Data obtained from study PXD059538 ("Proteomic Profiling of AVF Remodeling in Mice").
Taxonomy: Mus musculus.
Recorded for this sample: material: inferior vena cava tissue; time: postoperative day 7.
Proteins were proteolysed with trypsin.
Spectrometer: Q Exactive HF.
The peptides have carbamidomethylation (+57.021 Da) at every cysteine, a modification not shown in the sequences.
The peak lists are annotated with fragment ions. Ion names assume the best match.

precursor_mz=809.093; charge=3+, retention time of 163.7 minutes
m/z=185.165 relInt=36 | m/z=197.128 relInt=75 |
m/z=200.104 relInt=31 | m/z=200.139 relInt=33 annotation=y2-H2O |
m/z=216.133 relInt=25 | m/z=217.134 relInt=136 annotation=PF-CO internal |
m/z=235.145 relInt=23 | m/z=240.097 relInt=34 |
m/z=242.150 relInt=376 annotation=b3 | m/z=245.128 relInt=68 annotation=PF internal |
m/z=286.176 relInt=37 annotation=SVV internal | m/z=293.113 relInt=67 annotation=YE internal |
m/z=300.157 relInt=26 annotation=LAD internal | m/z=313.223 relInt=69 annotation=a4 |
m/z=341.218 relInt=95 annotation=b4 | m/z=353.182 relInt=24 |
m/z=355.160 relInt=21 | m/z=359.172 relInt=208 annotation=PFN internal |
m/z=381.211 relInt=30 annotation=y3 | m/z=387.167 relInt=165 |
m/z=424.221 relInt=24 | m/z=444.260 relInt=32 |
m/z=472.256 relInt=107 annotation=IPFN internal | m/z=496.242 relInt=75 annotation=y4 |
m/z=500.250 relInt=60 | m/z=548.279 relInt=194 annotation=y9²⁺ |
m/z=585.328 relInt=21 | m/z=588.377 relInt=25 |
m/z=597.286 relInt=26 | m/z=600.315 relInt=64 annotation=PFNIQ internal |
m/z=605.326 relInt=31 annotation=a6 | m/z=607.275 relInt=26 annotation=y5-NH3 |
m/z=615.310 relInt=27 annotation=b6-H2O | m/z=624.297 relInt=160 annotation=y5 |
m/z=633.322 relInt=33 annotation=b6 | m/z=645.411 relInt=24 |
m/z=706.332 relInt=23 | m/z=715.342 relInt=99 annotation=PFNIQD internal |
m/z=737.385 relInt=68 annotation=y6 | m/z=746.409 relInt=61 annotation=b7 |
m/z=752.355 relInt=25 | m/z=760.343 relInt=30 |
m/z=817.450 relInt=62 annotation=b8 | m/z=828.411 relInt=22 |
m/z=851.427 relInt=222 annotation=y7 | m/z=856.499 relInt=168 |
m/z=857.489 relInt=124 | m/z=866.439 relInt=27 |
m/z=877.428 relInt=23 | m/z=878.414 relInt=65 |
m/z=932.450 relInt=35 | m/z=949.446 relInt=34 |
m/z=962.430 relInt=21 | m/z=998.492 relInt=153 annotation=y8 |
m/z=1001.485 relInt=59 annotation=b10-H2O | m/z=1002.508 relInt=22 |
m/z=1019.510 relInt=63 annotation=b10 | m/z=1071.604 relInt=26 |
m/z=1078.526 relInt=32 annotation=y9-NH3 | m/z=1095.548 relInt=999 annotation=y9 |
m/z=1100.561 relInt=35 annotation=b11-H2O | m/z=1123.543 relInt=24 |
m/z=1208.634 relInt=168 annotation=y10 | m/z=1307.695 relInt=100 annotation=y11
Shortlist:
1. GALVYELADSVVIPFNIQDYAK, almost certain
Modifications: none
Backbone bonds with an ion: 15 of 21
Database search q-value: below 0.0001
Species: Mus musculus
Neutral mass: 2424.257 Da
Order not shown by the fragments: G1-L3, Y5-E6, D9-S10, Y20-K22